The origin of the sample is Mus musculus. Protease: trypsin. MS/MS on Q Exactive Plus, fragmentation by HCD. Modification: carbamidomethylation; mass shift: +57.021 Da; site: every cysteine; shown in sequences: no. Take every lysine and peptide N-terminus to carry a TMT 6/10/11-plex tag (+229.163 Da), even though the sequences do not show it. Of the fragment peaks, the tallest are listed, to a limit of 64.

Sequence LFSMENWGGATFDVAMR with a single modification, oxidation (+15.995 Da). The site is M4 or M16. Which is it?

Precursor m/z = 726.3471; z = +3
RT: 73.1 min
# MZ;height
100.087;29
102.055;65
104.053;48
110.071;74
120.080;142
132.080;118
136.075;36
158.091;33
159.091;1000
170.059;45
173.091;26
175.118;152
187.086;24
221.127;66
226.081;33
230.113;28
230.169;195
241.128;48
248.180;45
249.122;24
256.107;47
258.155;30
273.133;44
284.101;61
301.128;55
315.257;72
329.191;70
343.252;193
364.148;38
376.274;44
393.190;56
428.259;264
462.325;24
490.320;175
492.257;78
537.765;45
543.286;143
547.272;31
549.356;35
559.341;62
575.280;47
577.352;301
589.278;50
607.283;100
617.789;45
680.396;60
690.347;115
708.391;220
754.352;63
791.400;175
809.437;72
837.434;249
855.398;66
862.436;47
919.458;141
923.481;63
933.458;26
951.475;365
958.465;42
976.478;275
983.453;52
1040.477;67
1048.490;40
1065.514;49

Localized to M16: LFSMENWGGATFDVAM(ox)R. Judged by b4 at 708.391, b5 at 837.434 and b6 at 951.475, the fit is to M16 and not to M4.

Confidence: 99%
Assignments:
ion	m/z
imm E	102.055
imm M	104.053
imm F	120.080
y1-17	158.091
imm W	159.091
internal-AT	173.091
y1	175.118
internal-TF-28	221.127
internal-GAT	230.113
whole tag	230.169
internal-TF	249.122
y2-64	258.155
internal-NW-28	273.133
internal-NW	301.128
a1	315.257
y3-64	329.191
b1	343.252
internal-TFD	364.148
y3	393.190
y4-64	428.259
a2	462.325
b2	490.320
y4	492.257
y5-64	543.286
a3	549.356
b3-18	559.341
b3	577.352
y5-18	589.278
y5	607.283
a4	680.396
b4	708.391
y6	754.352
y7-64	791.400
a5	809.437
b5	837.434
y7	855.398
y8-64	862.436
y9-64	919.458
a6	923.481
b6-18	933.458
b6	951.475
y10-64	976.478
y9	983.453
y10	1040.477